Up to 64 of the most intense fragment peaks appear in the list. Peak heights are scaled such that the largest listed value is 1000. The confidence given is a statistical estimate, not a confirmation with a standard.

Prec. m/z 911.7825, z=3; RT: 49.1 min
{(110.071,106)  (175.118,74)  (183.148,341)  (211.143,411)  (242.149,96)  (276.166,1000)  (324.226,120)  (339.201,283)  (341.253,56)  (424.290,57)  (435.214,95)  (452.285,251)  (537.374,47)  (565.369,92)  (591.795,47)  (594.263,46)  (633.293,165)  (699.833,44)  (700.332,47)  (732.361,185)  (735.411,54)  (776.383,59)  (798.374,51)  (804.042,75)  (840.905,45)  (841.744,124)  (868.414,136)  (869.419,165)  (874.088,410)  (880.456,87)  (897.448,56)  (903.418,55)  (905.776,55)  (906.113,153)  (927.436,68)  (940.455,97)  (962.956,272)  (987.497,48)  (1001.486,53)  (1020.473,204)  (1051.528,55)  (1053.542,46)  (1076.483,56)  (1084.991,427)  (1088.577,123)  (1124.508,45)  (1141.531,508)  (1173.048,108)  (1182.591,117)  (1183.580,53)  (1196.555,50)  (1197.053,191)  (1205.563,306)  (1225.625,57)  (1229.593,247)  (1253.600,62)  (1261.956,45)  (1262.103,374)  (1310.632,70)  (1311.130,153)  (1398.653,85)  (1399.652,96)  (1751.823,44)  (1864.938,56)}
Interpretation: LPLQIEDASRPDTDELAHVNQDTR (confidence 99%)
Calculated monoisotopic mass: 2732.3365 Da | Intensity explained: 88% | Precursor neutral mass: 2732.326 Da | Stretches of unproven order: S9-D12, T13-D14, N20-D22
Marked peaks:
| m/z | ion |
|---|---|
| 175.118 | y(1) |
| 276.166 | y(2) |
| 633.293 | y(5) |
| 732.361 | y(6) |
| 869.419 | y(7) |
| 435.214 | y(7)++ |
| 940.455 | y(8) |
| 1053.542 | y(9) |
| 1182.591 | y(10) |
| 591.795 | y(10)++ |
| 1398.653 | y(12) |
| 699.833 | y(12)++ |
| 927.436 | y(16)++ |
| 962.956 | y(17)++ |
| 1020.473 | y(18)++ |
| 1084.991 | y(19)++ |
| 1141.531 | y(20)++ |
| 1205.563 | y(21)++ |
| 804.042 | y(21)+++ |
| 1262.103 | y(22)++ |
| 841.744 | y(22)+++ |
| 1310.632 | y(23)++ |
| 874.088 | y(23)+++ |
| 211.143 | b(2) |
| 324.226 | b(3) |
| 452.285 | b(4) |
| 565.369 | b(5) |
| 776.383 | b(14)++ |
| 840.905 | b(15)++ |
| 897.448 | b(16)++ |
| 1864.938 | b(17) |
| 1001.486 | b(18)++ |
| 1229.593 | b(22)++ |
| 1076.483 | y(19)-NH3++ |
| 1196.555 | y(21)-H2O++ |
| 1197.053 | y(21)-NH3++ |
| 1253.600 | y(22)-NH3++ |
| 183.148 | a(2) |
| 424.290 | a(4) |
| 537.374 | a(5) |
| 905.776 | precursor-H2O+++ |
| 906.113 | precursor-NH3+++ |
| 242.149 | internal LQ |
| 339.201 | internal PLQ |
| 110.071 | immonium H |
| 700.332 | y(12)++ isotope |
| 1311.130 | y(23)++ isotope |
| 1399.652 | y(12) isotope |

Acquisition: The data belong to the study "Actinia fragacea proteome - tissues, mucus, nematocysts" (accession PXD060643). This sample is of Actinia fragacea origin. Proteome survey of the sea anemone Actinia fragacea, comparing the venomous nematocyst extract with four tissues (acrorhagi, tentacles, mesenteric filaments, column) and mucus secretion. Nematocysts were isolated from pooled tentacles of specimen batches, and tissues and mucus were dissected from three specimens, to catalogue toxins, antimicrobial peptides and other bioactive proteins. SDT lysis with sonication (tissues homogenised), FASP with trypsin digestion, C18 desalting; nano-LC-MS/MS on PepMap C18 column, Q Exactive HF, positive mode, data-dependent top-15 acquisition. Recorded for this sample: material: nematocysts; extract: SDT buffer protein extract, trypsin digest. The peptides come from proteins digested with trypsin. Instrument of acquisition: Q Exactive HF.